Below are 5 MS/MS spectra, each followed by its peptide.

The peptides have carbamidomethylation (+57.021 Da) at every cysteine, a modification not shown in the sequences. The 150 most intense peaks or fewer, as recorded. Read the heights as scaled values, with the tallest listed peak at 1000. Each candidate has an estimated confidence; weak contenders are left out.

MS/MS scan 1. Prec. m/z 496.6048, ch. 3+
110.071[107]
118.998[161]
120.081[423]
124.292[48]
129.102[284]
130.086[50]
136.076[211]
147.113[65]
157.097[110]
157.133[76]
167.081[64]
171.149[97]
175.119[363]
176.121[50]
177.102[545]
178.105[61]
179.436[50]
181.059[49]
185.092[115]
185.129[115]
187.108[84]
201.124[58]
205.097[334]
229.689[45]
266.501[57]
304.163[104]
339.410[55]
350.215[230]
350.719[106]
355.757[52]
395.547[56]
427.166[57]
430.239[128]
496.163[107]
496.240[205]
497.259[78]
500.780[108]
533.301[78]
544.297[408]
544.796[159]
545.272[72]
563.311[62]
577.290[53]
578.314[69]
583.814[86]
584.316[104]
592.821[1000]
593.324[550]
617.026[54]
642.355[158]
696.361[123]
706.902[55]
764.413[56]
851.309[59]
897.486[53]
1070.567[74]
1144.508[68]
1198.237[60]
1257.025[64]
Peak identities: 175.119 (y1 +R), 430.239 (y4 +PSA), 350.215 (y6^2 +RL), 500.780 (y9^2 +SVD), 544.297 (y10^2 +S), 592.821 (y11^2 +P), 395.547 (y11^3), 642.355 (y12^2 +V), 205.097 (b2 +GF), 304.163 (b3 +V), 578.314 (b11^2), 1070.567 (y10-17), 583.814 (y11-18^2), 584.316 (y11-17^2), 177.102 (a2), 157.097 (internal PS-28), 167.081 (internal PS-18), 185.092 (internal PS), 187.108 (internal SV), 120.081 (imm F), 176.121 (y1 M+1), 178.105 (a2 M+1), 350.719 (y6^2 M+1), 544.796 (y10^2 M+1), 593.324 (y11^2 M+1)
Top candidate: GFVPSSVDRLPSAR [secure, 99%]
Modified residues: none; Theoretical neutral mass: 1486.7892 Da; Explained intensity: 66%; Bond coverage: 8 of 13

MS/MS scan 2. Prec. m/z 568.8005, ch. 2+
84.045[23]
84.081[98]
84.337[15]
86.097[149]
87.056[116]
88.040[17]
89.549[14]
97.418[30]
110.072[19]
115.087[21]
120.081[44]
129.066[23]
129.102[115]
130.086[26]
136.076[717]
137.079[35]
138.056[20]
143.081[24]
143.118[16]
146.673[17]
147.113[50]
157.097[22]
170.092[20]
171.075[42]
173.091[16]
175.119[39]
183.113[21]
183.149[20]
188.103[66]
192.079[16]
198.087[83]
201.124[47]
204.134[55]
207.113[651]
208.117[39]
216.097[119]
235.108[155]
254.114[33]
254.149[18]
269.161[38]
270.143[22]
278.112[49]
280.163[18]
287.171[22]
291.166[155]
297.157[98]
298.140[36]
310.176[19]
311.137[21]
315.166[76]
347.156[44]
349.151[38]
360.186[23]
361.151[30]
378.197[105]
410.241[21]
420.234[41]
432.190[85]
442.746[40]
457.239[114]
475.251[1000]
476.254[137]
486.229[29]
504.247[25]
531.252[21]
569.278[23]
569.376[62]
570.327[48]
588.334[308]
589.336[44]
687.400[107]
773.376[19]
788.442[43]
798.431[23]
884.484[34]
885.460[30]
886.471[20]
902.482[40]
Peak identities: 147.113 (y1 +K), 204.134 (y2 +G), 291.166 (y3 +S), 378.197 (y4 +S), 475.251 (y5 +P), 588.334 (y6 +I), 687.400 (y7 +V), 788.442 (y8 +T), 235.108 (b2 +AY), 349.151 (b3 +N), 129.102 (y1-18), 130.086 (y1-17), 360.186 (y4-18), 457.239 (y5-18), 884.484 (y9-18), 885.460 (y9-17), 442.746 (y9-18^2), 432.190 (b4-18), 531.252 (b5-18), 207.113 (a2), 183.113 (internal TV-18), 188.103 (internal NT-28), 198.087 (internal NT-18), 201.124 (internal TV), 216.097 (internal NT), 278.112 (internal YN), 297.157 (internal NTV-18), 315.166 (internal NTV), 84.081 (imm K-17), 86.097 (imm L/I), 87.056 (imm N), 136.076 (imm Y), 137.079 (imm Y M+1), 208.117 (a2 M+1), 476.254 (y5 M+1), 589.336 (y6 M+1), 886.471 (y9-17 M+1)
Top candidate: AYNTVIPSSGK [secure, 99%]
Modified residues: none; Theoretical neutral mass: 1135.5873 Da; Explained intensity: 82%; Bond coverage: 9 of 10

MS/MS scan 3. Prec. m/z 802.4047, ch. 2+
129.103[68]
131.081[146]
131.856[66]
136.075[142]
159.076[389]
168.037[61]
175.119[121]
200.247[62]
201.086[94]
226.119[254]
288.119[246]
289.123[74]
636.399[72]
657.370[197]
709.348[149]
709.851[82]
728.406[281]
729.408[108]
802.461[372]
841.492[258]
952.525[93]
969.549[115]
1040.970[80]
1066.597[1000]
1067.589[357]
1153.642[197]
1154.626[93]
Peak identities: 175.119 (y1 +R), 657.370 (y6), 728.406 (y7 +A), 841.492 (y8 +I), 969.549 (y9 +Q), 1066.597 (y10 +P), 1153.642 (y11 +S), 288.119 (b3 +TAD), 952.525 (y9-17), 131.081 (internal TG-28), 159.076 (internal TG), 226.119 (internal PQ), 136.075 (imm Y), 289.123 (b3 M+1), 729.408 (y7 M+1)
Top candidate: TADYSPQIANTGPIR [secure, 99%]
Modified residues: none; Theoretical neutral mass: 1602.8002 Da; Explained intensity: 70%; Bond coverage: 8 of 14

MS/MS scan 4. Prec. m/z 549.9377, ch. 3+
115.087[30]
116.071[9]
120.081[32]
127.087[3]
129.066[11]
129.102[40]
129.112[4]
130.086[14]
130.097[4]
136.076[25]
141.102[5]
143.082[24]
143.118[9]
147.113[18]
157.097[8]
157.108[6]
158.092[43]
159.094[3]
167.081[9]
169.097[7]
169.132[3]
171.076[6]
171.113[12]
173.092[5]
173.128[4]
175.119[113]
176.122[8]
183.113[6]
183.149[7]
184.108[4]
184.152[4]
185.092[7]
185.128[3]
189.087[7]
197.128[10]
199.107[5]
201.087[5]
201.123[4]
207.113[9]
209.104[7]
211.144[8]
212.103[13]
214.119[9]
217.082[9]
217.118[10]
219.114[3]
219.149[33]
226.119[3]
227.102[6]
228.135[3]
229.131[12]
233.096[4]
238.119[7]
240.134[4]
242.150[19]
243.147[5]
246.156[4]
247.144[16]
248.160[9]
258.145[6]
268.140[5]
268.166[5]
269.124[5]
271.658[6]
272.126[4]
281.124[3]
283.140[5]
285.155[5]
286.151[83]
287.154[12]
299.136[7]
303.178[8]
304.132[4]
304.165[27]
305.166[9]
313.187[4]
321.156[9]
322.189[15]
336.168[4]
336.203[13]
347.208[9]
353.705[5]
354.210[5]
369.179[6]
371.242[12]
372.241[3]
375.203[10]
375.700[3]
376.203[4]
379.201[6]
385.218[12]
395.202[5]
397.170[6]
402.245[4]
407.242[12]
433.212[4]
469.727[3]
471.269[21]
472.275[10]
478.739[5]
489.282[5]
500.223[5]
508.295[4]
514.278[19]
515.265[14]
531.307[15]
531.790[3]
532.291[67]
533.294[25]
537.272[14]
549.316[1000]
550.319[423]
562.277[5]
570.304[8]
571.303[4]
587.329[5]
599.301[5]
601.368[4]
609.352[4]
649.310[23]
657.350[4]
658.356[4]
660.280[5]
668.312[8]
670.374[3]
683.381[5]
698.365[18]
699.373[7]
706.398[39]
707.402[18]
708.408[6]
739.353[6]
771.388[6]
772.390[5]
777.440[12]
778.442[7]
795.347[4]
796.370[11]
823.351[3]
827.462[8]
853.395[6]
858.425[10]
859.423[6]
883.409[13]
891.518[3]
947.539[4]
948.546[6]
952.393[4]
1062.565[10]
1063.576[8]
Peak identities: 147.113 (y1 +K), 248.160 (y2 +T), 379.201 (y3 +M), 537.272 (y5 +GT), 668.312 (y6 +M), 739.353 (y7 +A), 853.395 (y8 +N), 336.203 (b3 +VVH), 407.242 (b4 +A), 570.304 (b5 +Y), 698.365 (b6 +Q), 129.102 (y1-18), 130.086 (y1-17), 116.071 (y2-17^2), 670.374 (a6), 136.076 (imm Y), 571.303 (b5 M+1), 699.373 (b6 M+1)
Top candidate: VVHAYQPNAMGTMTK [probable, 90%]
Modified residues: none; Theoretical neutral mass: 1646.7909 Da; Explained intensity: 7%; Bond coverage: 11 of 14

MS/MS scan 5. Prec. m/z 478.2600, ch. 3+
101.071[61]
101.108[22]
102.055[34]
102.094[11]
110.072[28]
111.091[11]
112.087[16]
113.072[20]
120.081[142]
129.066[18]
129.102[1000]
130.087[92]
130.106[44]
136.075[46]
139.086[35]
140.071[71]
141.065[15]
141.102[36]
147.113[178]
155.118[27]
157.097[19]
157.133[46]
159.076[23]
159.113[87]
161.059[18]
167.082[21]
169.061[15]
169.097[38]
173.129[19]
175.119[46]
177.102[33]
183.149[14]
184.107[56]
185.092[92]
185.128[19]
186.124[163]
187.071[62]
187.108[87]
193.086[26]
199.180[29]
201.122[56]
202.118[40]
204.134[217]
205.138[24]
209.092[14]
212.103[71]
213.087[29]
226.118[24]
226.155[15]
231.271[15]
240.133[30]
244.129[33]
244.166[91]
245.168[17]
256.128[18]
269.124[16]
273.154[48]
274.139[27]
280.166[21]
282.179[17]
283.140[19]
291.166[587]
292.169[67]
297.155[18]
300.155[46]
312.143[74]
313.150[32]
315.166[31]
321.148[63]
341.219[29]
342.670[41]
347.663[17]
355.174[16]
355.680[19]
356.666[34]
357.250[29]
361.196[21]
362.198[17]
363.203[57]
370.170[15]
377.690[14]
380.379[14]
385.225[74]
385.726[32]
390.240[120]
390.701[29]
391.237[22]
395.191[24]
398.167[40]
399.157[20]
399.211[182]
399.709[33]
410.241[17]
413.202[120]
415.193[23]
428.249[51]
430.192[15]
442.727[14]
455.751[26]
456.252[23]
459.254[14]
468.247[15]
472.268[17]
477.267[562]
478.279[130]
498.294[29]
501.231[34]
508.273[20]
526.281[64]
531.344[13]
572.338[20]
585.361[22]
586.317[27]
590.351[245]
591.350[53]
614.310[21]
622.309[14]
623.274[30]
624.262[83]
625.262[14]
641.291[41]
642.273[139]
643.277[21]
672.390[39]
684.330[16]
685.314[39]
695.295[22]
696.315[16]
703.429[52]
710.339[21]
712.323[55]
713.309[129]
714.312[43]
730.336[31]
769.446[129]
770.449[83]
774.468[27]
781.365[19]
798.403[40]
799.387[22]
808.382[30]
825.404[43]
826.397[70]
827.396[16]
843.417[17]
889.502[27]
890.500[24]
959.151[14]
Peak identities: 147.113 (y1 +K), 204.134 (y2 +G), 291.166 (y3 +S), 590.351 (y6 +ISV), 703.429 (y7 +L), 774.468 (y8 +A), 889.502 (y9 +D), 730.336 (b7), 843.417 (b8 +L), 129.102 (y1-18), 130.087 (y1-17), 186.124 (y2-18), 187.108 (y2-17), 273.154 (y3-18), 274.139 (y3-17), 459.254 (y5-18), 572.338 (y6-18), 212.103 (b2-18), 213.087 (b2-17), 269.124 (b3-18), 398.167 (b4-18), 641.291 (b6-18), 642.273 (b6-17), 321.148 (b6-18^2), 712.323 (b7-18), 713.309 (b7-17), 356.666 (b7-18^2), 825.404 (b8-18), 826.397 (b8-17), 101.071 (a1), 202.118 (a2), 141.065 (internal TG-18), 157.133 (internal AL-28), 159.076 (internal TG), 169.061 (internal GE-18), 173.129 (internal IS-28), 185.128 (internal AL), 187.071 (internal GE), 201.122 (internal IS), 244.129 (internal KD), 297.155 (internal GEK-18), 300.155 (internal DAL), 315.166 (internal GEK), 428.249 (internal KDAL), 430.192 (internal GEKD), 101.108 (imm K), 102.055 (imm E), 130.106 (y1-18 M+1), 205.138 (y2 M+1), 292.169 (y3 M+1), 591.350 (y6 M+1), 643.277 (b6-17 M+1), 714.312 (b7-17 M+1), 827.396 (b8-17 M+1), 890.500 (y9 M+1)
Top candidate: QTGEKDALISVSGK [secure, 99%]
Modified residues: none; Theoretical neutral mass: 1431.7569 Da; Explained intensity: 53%; Bond coverage: 7 of 13

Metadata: Proteolysis was carried out with trypsin. Spectra were recorded on Q Exactive using HCD fragmentation.